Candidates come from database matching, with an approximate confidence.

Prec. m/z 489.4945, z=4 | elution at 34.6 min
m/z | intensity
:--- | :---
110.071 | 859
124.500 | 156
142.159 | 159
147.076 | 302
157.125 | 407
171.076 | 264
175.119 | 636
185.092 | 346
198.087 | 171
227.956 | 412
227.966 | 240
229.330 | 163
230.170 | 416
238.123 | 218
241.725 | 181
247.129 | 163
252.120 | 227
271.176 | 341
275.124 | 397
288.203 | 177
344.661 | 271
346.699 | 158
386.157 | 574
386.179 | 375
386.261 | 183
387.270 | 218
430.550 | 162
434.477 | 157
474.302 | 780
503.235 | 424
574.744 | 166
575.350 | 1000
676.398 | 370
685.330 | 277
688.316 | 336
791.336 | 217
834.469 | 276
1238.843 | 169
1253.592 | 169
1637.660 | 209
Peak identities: y(1) at 175.119, y(2) at 288.203, y(3) at 387.270, y(4) at 474.302, y(5) at 575.350, y(6) at 676.398, y(8) at 834.469, b(2) at 275.124, b(4) at 503.235, b(4) 2+ at 252.120, b(6) at 688.316, b(6) 2+ at 344.661, y(2)-NH3 at 271.176, b(3)-H2O at 386.157, b(7)-H2O 2+ at 386.179, a(2) at 247.129, imm. H at 110.071
Possible peptides:
#1 HHEVANTASSSGTTTSVLR	99%
Modifications: none
Monoisotopic mass: 1953.9504 Da
Precursor error: -0.8 ppm
Matched intensity: 58%
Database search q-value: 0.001
Protein's organism: Drosophila melanogaster

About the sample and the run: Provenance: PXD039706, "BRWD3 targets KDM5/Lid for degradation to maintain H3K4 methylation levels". The material is from Drosophila melanogaster. Sample details: material: embryos; time: 18-24 h after egg laying; extract: anti-HA immunoprecipitation; mixed conditions: BRWD3-HA IP and Oregon-R control IP, 3 replicates each. The digestion used trypsin. The fragmentation method was HCD, and the measurements were made on Orbitrap Fusion.